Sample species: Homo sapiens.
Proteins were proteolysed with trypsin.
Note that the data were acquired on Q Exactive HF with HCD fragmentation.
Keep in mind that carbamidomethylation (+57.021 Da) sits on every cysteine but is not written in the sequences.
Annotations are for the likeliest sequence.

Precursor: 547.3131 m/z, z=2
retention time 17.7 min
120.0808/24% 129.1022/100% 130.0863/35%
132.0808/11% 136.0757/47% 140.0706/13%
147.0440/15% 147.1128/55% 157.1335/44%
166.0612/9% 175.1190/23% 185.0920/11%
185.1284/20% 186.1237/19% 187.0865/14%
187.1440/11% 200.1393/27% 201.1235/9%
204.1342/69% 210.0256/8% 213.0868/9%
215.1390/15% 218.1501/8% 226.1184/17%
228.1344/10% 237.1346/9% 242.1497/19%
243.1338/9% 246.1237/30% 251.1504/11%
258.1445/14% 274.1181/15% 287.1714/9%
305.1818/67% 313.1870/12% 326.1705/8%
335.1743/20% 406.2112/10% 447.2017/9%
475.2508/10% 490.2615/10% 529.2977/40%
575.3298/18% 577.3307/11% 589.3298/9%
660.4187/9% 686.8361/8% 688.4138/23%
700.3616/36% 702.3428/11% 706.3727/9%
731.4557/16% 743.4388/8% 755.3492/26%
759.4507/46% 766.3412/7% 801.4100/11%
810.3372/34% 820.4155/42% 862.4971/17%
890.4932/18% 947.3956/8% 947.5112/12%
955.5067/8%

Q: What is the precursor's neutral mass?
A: Neutral mass: 1092.612 Da; formula: (m/z − 1.00728) × 2.

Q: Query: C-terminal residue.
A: K = lysine.

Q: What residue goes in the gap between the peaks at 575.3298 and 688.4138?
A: Difference 113.0840, in line with leucine or isoleucine (L/I) (residue mass 113.0841).

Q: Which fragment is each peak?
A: 147.1128 [y1+ +K]; 204.1342 [y2+ +G]; 335.1743 [y3+ +M]; 406.2112 [y4+ +A]; 575.3298 [b5+]; 688.4138 [b6+ +L]; 759.4507 [b7+ +A]; 890.4932 [b8+ +M]; 947.5112 [b9+ +G]; 129.1022 [y1-H2O+]; 130.0863 [y1-NH3+]; 186.1237 [y2-H2O+]; 660.4187 [a6+]; 731.4557 [a7+]; 862.4971 [a8+]; 120.0808 [imm. F]

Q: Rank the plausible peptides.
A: RATVFLAMGK
Confidence: 0.99

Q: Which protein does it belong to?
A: DnaJ homolog subfamily C member 3 (DNAJC3, Q13217), residues 77 to 86.